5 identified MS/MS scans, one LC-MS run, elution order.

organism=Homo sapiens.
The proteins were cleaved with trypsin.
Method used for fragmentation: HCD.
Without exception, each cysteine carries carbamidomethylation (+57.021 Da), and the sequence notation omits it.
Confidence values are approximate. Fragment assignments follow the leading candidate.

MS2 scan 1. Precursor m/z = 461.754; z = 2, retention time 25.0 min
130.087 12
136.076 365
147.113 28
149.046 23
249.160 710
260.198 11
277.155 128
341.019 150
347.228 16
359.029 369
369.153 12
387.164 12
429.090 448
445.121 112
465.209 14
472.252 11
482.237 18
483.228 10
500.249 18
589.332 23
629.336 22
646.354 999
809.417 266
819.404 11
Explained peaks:
- 130.09: y1-NH3
- 136.08: imm(Y)
- 147.11: y1
- 249.16: a2
- 260.20: y2
- 277.16: b2
- 347.23: y3
- 387.16: int GQNS
- 589.33: y5
- 646.35: y6
- 809.42: y7
Proposed peptides:
* LYGQNSIK - 0.99

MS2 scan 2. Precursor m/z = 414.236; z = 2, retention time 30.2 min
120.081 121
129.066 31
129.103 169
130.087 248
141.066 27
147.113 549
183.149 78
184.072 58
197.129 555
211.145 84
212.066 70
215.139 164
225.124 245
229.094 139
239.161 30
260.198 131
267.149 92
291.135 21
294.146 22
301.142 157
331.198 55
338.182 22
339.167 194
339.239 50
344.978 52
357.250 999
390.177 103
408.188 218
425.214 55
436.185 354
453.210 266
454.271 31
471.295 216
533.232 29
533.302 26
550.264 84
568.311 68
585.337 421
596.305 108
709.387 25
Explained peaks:
- 129.10: y1-H2O
- 130.09: y1-NH3
- 147.11: y1
- 183.15: int PL-CO
- 211.15: int PL
- 215.14: a2
- 225.12: b2-H2O
- 229.09: int NN
- 260.20: y2
- 339.17: b3-H2O
- 339.24: y3-H2O
- 357.25: y3
- 453.21: b4-H2O
- 454.27: y4-NH3
- 471.30: y4
- 550.26: b5-H2O
- 568.31: y5-NH3
- 585.34: y5
Proposed peptides:
* ELNNPLK - 0.99

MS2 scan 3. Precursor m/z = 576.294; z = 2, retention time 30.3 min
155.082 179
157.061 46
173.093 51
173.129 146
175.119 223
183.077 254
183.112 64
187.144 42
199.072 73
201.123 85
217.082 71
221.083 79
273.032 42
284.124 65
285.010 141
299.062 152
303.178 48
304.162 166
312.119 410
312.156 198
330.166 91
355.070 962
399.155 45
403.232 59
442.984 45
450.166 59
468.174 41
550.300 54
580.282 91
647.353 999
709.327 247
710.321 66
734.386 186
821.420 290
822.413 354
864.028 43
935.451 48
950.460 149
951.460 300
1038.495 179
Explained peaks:
- 173.13: a2
- 175.12: y1
- 183.11: b2-H2O
- 201.12: b2
- 303.18: y2
- 312.16: b3-H2O
- 330.17: b3
- 580.28: y4
- 709.33: y5
- 822.41: y6
- 951.46: y7
- 1038.50: y8
Proposed peptides:
* ISELQ(deam)NYQR - 0.85
* another sequence or form - 0.15

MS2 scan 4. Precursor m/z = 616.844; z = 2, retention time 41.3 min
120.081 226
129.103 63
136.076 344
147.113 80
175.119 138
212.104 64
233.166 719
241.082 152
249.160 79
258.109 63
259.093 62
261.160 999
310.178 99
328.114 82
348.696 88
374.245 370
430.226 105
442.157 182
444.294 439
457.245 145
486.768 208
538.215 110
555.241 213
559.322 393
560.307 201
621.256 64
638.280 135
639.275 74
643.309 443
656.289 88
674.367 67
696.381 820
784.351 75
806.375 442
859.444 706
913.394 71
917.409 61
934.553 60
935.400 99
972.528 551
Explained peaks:
- 120.08: imm(F)
- 136.08: imm(Y)
- 175.12: y1
- 233.17: a2
- 261.16: b2
- 348.70: y6^2+
- 374.25: b3
- 430.23: y7^2+
- 444.29: y4
- 486.77: y8^2+
- 559.32: y5
- 560.31: y9^2+
- 674.37: b5
- 696.38: y6
- 859.44: y7
- 972.53: y8
Proposed peptides:
* IFLYHDGLVR - 0.99

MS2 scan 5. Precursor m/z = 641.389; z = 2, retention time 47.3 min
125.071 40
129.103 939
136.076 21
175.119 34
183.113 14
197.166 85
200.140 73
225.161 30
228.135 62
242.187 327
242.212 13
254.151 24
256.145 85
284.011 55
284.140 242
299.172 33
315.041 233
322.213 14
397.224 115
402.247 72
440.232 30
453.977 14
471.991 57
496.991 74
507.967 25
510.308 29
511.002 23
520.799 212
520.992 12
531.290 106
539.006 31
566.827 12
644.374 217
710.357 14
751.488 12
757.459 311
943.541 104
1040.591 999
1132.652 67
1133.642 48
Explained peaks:
- 175.12: y1
- 200.14: int IN-CO
- 225.16: b2-NH3
- 228.14: int IN
- 242.19: b2
- 256.15: int PW-CO
- 284.14: int PW
- 322.21: b3-NH3
- 397.22: int PWL
- 402.25: y3
- 510.31: int PWLL
- 520.80: y8^2+
- 531.29: y4
- 644.37: y5
- 751.49: b6
- 757.46: y6
- 943.54: y7
- 1040.59: y8
Proposed peptides:
* LKPWLLEINR - 0.99